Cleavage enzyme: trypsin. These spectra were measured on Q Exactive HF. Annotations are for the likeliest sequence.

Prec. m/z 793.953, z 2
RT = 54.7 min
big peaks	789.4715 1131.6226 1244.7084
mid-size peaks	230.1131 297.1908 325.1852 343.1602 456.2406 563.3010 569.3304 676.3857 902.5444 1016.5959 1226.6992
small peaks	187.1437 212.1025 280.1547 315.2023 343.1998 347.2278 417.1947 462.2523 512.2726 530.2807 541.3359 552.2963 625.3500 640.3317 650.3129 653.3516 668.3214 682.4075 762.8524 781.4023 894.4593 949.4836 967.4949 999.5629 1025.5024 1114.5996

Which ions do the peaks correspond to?
y11 (1244.7084), y10 (1131.6226), y7 (789.4715), y6 (676.3857), y5 (563.3010), y9 (1016.5959), y8 (902.5444), internal ILDN (456.2406), b4-H2O (325.1852), y11-H2O (1226.6992), internal LDN (343.1602), b3 (230.1131), y4 (462.2523), y3 (347.2278), y10-NH3 (1114.5996), b7-NH3 (668.3214), b3-H2O (212.1025), y9-NH3 (999.5629), b8-NH3 (781.4023), a4 (315.2023), b4 (343.1998), internal LTDS (417.1947)

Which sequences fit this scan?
{"AGTILDNILLTDSIK": 0.99}

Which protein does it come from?
Calreticulin (PPAR00522_LOCUS11289, A0A7S0YGD2, Polytomella parva), residues 323 to 337.

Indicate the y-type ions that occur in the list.
y3, y4, y5, y6, y7, y8, y9, y10 and y11.